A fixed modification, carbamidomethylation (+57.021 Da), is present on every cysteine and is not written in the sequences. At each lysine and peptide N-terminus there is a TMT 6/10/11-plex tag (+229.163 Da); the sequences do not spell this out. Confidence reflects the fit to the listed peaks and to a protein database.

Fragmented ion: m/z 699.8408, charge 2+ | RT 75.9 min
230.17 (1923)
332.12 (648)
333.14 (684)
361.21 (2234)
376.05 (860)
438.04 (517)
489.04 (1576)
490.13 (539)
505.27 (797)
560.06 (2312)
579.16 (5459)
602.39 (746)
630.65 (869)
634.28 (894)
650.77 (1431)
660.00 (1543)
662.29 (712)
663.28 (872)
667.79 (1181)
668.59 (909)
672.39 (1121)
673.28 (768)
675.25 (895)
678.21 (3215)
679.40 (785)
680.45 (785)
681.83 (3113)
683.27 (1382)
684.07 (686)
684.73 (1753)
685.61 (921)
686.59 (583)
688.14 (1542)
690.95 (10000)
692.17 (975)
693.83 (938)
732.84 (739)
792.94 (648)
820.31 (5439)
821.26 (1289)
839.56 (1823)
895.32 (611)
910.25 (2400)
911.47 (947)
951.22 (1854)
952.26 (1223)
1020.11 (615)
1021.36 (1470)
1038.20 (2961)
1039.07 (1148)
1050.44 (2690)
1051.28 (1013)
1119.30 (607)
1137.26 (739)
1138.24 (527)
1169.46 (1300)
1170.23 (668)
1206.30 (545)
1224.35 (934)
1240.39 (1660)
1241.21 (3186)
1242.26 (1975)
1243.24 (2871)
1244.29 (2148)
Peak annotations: 579.16: y5+ | 910.25: y8+ | 1038.20: y9+ | 361.21: b1+ | 489.04: b2+ | 560.06: b3+ | 820.31: b5+ | 951.22: b6+ | 1050.44: b7+ | 1137.26: b8+ | 1224.35: b9+ | 332.12: y3-NH3+ | 1021.36: y9-NH3+ | 1119.30: b8-H2O+ | 1206.30: b9-H2O+ | 333.14: a1+ | 663.28: a4+ | 690.95: precursor-H2O++ | 490.13: b2+ isotope | 821.26: b5+ isotope | 952.26: b6+ isotope | 1039.07: y9+ isotope | 1051.28: b7+ isotope | 1138.24: b8+ isotope
First choice: MQAMEMVSSR
Confidence: 0.99
Other contenders: none
Molecular formula: C53[13C]4H100N15[15N]O18S3
Monoisotopic mass: 1397.6668 Da
Matched intensity: 49%
Backbone bonds with an ion: 8 of 9
From protein: [F-actin]-monooxygenase MICAL3 (Mical3, Q8CJ19)
Measured neutral mass: 1397.667 Da
Order not fixed by the main ion series: M4-E5

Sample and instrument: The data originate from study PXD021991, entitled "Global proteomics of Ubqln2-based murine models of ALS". The study covers Homo sapiens and Mus musculus. Conditions of this sample: material: hippocampus; tmt channels: Ubqln2 knockout and wild type littermates mixed; method: TMT10-plex SPS-MS3, Orbitrap Fusion; fraction: 9. The protein sample was treated with trypsin for digestion. Fragmentation technique: CID. The fragment scans are low resolution (about ±0.5 m/z).